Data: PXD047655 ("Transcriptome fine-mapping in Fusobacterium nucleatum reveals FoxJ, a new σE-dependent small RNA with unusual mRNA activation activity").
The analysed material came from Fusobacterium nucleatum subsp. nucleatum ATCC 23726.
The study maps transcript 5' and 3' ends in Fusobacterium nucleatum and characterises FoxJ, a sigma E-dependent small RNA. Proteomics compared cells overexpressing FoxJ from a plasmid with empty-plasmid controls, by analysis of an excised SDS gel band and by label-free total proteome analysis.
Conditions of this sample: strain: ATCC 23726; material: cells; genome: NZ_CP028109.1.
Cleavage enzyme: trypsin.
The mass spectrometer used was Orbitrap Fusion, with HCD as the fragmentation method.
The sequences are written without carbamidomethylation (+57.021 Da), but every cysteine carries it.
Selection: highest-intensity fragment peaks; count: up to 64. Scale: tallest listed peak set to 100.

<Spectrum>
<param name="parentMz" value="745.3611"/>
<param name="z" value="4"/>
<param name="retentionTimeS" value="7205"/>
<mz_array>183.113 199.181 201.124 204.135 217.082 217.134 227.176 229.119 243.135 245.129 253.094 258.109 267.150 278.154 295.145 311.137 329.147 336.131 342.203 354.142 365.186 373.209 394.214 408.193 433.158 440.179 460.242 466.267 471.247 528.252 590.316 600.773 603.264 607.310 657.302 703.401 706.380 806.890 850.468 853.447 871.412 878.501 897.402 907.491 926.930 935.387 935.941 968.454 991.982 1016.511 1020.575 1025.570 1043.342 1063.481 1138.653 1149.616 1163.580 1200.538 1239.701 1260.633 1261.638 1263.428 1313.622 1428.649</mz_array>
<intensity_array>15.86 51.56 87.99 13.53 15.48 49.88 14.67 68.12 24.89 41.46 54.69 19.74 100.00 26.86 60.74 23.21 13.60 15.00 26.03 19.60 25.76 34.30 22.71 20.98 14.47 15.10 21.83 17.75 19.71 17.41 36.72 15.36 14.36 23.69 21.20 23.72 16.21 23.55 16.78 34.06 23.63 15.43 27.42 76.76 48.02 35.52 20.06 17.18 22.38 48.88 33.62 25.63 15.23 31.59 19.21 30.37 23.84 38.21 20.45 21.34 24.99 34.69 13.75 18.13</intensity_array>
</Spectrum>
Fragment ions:
267.150,a2
278.154,y2
295.145,b2
329.147,y5^2+
365.186,y3
394.214,b3
433.158,int DTTD
528.252,y4
600.773,y9^2+
806.890,y13^2+
871.412,y14^2+
897.402,b8
926.930,y15-NH3^2+
935.387,y7
991.982,y16^2+
1063.481,y8
1200.538,y9
1313.622,y10
1428.649,y11
Ranked matches: {"FFVADTTDVIQEALDIHKYDEYSMK": "99%"}
Mods: none | Elemental formula: C135H200N30O44S | Monoisotopic mass: 2977.4055 Da | Precursor error: +3.3 ppm | Bond coverage: 15 of 24 | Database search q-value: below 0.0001 | Source protein: Chaperonin HslO (hslO, D5RF94) | Location: 14-38 | Organism: Fusobacterium nucleatum | Neutral mass: 2977.415 Da
Probable co-eluting peptide: DLIELGFIGSEIGK/2 at m/z 745.91, with y2 204.135, b2 229.119, b3 342.203, b4 471.247, y6 590.316, y7 703.401, y8 850.468, y9 907.491, y10 1020.575, y11 1149.616